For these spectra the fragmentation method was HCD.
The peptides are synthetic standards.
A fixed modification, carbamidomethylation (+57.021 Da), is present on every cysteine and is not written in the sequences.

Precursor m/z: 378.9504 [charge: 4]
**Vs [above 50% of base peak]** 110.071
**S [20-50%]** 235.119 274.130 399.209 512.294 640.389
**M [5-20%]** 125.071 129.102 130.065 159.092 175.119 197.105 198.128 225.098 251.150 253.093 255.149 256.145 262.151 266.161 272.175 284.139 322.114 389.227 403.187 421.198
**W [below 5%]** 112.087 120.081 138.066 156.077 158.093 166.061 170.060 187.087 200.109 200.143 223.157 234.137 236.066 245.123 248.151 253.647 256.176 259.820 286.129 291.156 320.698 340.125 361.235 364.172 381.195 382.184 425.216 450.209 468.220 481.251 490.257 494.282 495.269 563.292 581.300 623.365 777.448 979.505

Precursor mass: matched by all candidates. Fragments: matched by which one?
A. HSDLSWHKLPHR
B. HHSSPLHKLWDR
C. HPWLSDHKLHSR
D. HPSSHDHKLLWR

Final answer: C, HPWLSDHKLHSR.

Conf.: high, 99%
Interpreted peaks:
175.119  y1
262.151  y2
399.209  y3
200.109  y3(2+)
512.294  y4
640.389  y5
320.698  y5(2+)
777.448  y6
389.227  y6(2+)
259.820  y6(3+)
979.505  y8
490.257  y8(2+)
235.119  b2
421.198  b3
158.093  y1-NH3
245.123  y2-NH3
381.195  y3-H2O
382.184  y3-NH3
494.282  y4-H2O
495.269  y4-NH3
623.365  y5-NH3
481.251  y8-H2O(2+)
403.187  b3-H2O
197.105  int. HS-CO
223.157  int. LH-CO
225.098  int. HS
251.150  int. LH
253.093  int. DH
256.145  int. PW-CO
266.161  int. HK
284.139  int. PW
322.114  int. SDH-H2O
340.125  int. SDH
468.220  int. SDHK
110.071  immonium H
112.087  immonium R-NH3
159.092  immonium W